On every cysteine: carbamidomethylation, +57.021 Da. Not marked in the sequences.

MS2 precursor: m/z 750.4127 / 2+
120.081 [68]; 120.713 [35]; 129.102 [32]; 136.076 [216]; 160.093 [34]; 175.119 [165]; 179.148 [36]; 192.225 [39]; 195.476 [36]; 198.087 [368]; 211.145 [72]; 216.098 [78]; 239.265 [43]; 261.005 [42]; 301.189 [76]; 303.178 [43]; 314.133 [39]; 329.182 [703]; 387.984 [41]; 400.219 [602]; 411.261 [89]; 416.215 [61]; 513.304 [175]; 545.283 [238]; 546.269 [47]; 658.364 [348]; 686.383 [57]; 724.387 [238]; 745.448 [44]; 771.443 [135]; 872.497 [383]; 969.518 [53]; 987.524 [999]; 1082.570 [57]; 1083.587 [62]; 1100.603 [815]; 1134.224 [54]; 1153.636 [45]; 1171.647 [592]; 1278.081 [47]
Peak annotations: y1 (175.119) | y2 (303.178) | y4 (545.283) | y5 (658.364) | y6 (771.443) | y7 (872.497) | y8 (987.524) | y9 (1100.603) | y10 (1171.647) | b2 (216.098) | b3 (329.182) | b4 (400.219) | b5 (513.304) | y8-H2O (969.518) | y9-NH3 (1083.587) | y10-H2O (1153.636) | b2-H2O (198.087) | a3 (301.189)
Shortlist:
- [Carbamyl]-TALAIDTIINQQR, very likely, 90%
Calculated mass: 1498.8104 Da | Mass error: +0.3 ppm | Share of listed intensity explained: 80% | Bond coverage: 10 of 12 | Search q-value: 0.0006

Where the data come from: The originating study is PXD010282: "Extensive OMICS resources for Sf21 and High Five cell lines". The study covers Spodoptera frugiperda and Trichoplusia ni. Protease: trypsin. Note that fragments of known charge are reported as if singly charged.